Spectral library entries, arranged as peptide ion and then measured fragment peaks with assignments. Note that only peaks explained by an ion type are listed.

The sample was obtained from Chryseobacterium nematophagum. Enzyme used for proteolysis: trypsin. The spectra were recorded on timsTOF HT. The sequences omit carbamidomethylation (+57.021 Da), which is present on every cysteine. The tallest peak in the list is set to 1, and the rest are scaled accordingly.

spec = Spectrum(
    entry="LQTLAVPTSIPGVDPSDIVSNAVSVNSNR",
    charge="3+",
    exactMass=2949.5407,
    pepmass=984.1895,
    mass=[286.176,343.199,367.232,369.178,376.194,385.245,414.235,438.274,490.236,496.278,509.305,527.324,573.798,589.308,598.390,608.373,609.356,626.388,676.338,775.405,824.486,828.400,837.415,846.446,911.518,960.483,1006.591,1007.567,1020.527,1024.605,1030.498,1047.518,1146.585,1154.084,1259.672,1277.750,1392.772,1540.765,1558.787,1804.978,1908.945,1926.955,2176.147,2275.228,2307.162,2325.174,2406.201,2424.239,2495.273],
    abundance=[0.02,0.03,0.03,0.07,0.03,0.03,0.02,0.03,0.30,0.06,0.05,0.10,0.03,0.09,0.05,0.22,0.06,0.82,0.54,0.33,0.03,0.02,0.07,0.11,0.08,0.14,0.27,0.03,0.08,0.44,0.03,0.36,0.15,0.06,0.02,0.12,0.05,0.04,0.33,0.04,0.05,1.00,0.16,0.06,0.08,0.80,0.02,0.07,0.04],
    ion=["internal-TLA","b3","internal-IPGV","internal-PGVD","y3","internal-TLAV","internal-QTLA","b4-H2O","y4","internal-PTSIP","b5-H2O","b5","y11^2+","y5","a6","b6-H2O","b6-NH3","b6","y6","y7","b8","y16-H2O^2+","y16^2+","y8","b9","y9","b10-H2O","b10-NH3","y20^2+","b10","y10-NH3","y10","y11","y23-H2O^2+","y12","b13","b14","y15-H2O","y15","b18","y19-H2O","y19","b22","b23","y23-H2O","y23","y24-H2O","y24","y25"]
)
Posterior probability: 0.99

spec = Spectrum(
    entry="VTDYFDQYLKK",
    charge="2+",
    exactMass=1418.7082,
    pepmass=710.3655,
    mass=[275.209,298.137,316.153,388.291,391.162,426.168,451.221,479.211,551.354,552.798,598.284,608.265,626.288,662.399,679.420,741.311,777.413,794.440,869.373,941.509,1032.444,1104.572,1201.594,1219.603,1302.639,1320.645,1419.717],
    abundance=[0.03,0.07,0.10,0.03,0.05,0.05,0.11,0.07,0.07,0.02,0.03,0.02,0.02,0.03,0.20,0.04,0.04,0.52,0.04,0.61,0.06,0.42,0.06,0.91,0.11,0.18,1.00],
    ion=["y2","b3-H2O","b3","y3","internal-FDQ","internal-DYF","a4","b4","y4","y8^2+","a5","b5-H2O","b5","y5-NH3","y5","b6","y6-NH3","y6","b7","y7","b8","y8","y9-H2O","y9","y10-H2O","y10","precursor"]
)
Posterior probability: 0.99

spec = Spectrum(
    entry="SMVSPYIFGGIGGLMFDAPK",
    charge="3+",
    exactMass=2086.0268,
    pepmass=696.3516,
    mass=[219.080,244.164,315.199,318.147,348.155,374.210,405.181,430.232,461.238,502.237,521.273,559.297,577.298,635.321,646.338,647.284,665.293,708.342,750.386,760.370,778.379,803.419,821.426,878.440,935.466,1021.481,1039.494,1048.551,1087.557,1105.569,1162.592,1309.670,1682.879],
    abundance=[0.03,0.08,0.02,0.03,0.13,0.10,0.08,0.06,0.05,0.04,0.05,0.04,0.15,0.07,0.03,0.04,0.17,0.27,0.05,0.09,0.18,0.03,0.15,0.31,1.00,0.02,0.07,0.08,0.05,0.11,0.17,0.10,0.04],
    ion=["b2","y2","y3","b3","internal-SPY","internal-PYI","b4","y4","internal-SPYI","b5","internal-PYIF","y5-H2O","y5","internal-PYIFGG","y13-H2O^2+","b6-H2O","b6","y6","a7","b7-H2O","b7","y7-H2O","y7","y8","y9","b10-H2O","b10","y10","y11-H2O","y11","y12","y13","y16"]
)
Posterior probability: 0.99

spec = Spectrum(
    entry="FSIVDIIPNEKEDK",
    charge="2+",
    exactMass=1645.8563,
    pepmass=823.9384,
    mass=[262.138,328.188,330.181,348.190,419.266,447.261,469.237,519.277,544.276,562.291,598.287,647.378,650.339,657.362,675.373,713.310,762.372,770.442,788.465,814.939,841.406,842.387,859.415,972.498,1085.582,1183.580,1200.613,1299.680,1412.763,1646.866],
    abundance=[0.02,0.05,0.08,0.05,0.03,0.04,0.02,0.03,0.05,0.10,0.01,0.03,0.03,0.03,0.10,0.02,0.01,0.03,0.03,0.03,0.02,0.02,0.56,0.16,0.07,0.01,0.17,0.05,0.07,1.00],
    ion=["y2","internal-IVD","b3-H2O","b3","a4","b4","internal-PNEK","y4","b5-H2O","b5","internal-PNEKE","a6","y11^2+","b6-H2O","b6","internal-PNEKED","y6","b7-H2O","b7","precursor-H2O^2+","y7-H2O","y7-NH3","y7","y8","y9","y10-NH3","y10","y11","y12","precursor"]
)
Posterior probability: 0.99